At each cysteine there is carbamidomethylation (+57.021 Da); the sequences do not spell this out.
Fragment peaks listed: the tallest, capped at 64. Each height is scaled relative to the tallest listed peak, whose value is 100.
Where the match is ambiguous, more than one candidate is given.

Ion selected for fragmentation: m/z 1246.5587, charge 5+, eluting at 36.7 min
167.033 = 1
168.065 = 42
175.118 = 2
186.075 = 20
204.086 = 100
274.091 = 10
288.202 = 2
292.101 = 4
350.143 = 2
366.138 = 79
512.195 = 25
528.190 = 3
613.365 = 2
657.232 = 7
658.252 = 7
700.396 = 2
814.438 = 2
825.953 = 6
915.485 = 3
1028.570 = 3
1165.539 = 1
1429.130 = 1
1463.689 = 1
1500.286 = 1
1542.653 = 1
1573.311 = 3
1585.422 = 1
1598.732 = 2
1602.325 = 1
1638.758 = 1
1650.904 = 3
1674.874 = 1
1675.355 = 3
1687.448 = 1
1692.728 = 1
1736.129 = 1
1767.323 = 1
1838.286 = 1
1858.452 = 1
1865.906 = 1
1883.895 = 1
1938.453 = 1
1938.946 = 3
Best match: RSNYTPITNVPPEVTVLTNSPVELR, glycosylated (about 3430 Da of glycan, composition uncertain), taking the precursor as the M+2 isotope peak (fairly high, 90%)
Fragment ions: 168.065 HexNAc-2H2O, 175.118 y1, 186.075 HexNAc-H2O, 204.086 HexNAc, 274.091 NeuAc-H2O, 288.202 y2, 292.101 NeuAc, 366.138 HexHexNAc, 512.195 HexHexNAcFuc, 528.190 Hex2HexNAc, 613.365 y5, 657.232 HexHexNAcNeuAc, 700.396 y6, 814.438 y7, 825.953 y15²⁺, 915.485 y8, 1028.570 y9, 1500.286 Y1²⁺, 1573.311 Y1+Fuc²⁺, 1650.904 y15

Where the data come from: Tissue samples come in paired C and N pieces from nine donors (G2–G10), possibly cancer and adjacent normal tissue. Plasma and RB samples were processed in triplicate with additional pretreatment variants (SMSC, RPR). Digest: trypsin. For these spectra the fragmentation method was HCD.